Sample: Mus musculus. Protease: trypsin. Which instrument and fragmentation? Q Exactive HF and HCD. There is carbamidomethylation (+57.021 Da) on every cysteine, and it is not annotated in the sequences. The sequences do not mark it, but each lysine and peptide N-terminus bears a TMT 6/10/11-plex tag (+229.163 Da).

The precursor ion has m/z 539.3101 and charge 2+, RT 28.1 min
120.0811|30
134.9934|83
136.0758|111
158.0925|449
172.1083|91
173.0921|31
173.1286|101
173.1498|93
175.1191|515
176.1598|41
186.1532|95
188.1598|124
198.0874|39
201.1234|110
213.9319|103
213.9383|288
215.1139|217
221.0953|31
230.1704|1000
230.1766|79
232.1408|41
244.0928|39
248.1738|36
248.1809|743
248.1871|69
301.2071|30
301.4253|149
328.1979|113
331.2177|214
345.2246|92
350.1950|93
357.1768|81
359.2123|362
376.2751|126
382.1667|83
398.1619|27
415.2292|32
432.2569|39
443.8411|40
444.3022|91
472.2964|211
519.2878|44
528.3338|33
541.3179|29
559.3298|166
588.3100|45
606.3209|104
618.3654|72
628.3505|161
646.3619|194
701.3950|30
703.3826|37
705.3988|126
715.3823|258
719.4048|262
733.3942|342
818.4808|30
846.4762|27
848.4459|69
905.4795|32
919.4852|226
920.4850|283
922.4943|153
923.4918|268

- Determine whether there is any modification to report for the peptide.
  The answer is no.

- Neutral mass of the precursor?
  M = (m/z − 1.00728) × 2 = 1076.606 Da.

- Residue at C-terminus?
  That is arginine (R).

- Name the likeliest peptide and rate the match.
  EISSSLGR, probability 99%

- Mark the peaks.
  175.1191 y1, 232.1408 y2, 345.2246 y3, 432.2569 y4, 519.2878 y5, 606.3209 y6, 719.4048 y7, 359.2123 b1, 472.2964 b2, 559.3298 b3, 646.3619 b4, 733.3942 b5, 846.4762 b6, 158.0925 y1-NH3, 215.1139 y2-NH3, 328.1979 y3-NH3, 415.2292 y4-NH3, 588.3100 y6-H2O, 701.3950 y7-H2O, 541.3179 b3-H2O, 628.3505 b4-H2O, 715.3823 b5-H2O, 331.2177 a1, 444.3022 a2, 618.3654 a4, 705.3988 a5, 818.4808 a6, 173.1286 IS-CO internal, 201.1234 IS internal, 230.1704 cleaved tag

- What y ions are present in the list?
  y1, y2, y3, y4, y5, y6 and y7.